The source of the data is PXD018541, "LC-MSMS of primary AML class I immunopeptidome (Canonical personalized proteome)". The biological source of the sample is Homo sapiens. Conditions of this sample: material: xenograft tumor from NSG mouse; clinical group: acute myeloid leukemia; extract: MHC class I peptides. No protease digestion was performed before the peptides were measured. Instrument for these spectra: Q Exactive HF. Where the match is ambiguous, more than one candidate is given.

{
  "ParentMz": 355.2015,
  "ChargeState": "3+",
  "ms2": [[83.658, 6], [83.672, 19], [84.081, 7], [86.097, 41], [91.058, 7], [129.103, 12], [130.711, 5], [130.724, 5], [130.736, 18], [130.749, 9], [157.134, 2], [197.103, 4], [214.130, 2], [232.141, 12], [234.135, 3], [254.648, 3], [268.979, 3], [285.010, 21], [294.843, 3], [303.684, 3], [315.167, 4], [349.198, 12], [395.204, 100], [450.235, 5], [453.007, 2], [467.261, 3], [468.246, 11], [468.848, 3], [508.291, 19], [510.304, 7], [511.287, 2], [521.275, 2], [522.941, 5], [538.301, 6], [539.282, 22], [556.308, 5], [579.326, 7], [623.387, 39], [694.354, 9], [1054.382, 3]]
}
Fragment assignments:
- 395.204: y3
- 508.291: y4
- 254.648: y4++
- 468.246: y8++
- 315.167: b3
- 556.308: b5
- 538.301: b5-H2O
- 539.282: b5-NH3
- 349.198: precursor-H2O+++
- 214.130: int. RG
- 84.081: immonium K-NH3
- 86.097: immonium L/I
Best candidate: KEGQLLRGY
Conf.: very high
Alternatives: none close
Modified residues: none
Precursor error: +0.4 ppm
Explained intensity: 52%
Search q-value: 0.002
From protein: Protein RRP5 homolog (PDCD11, Q14690)
Residues: 1322-1330
Observed mass: 1062.583 Da
Order taken from the database: E2-G3, Q4-L5, R7-Y9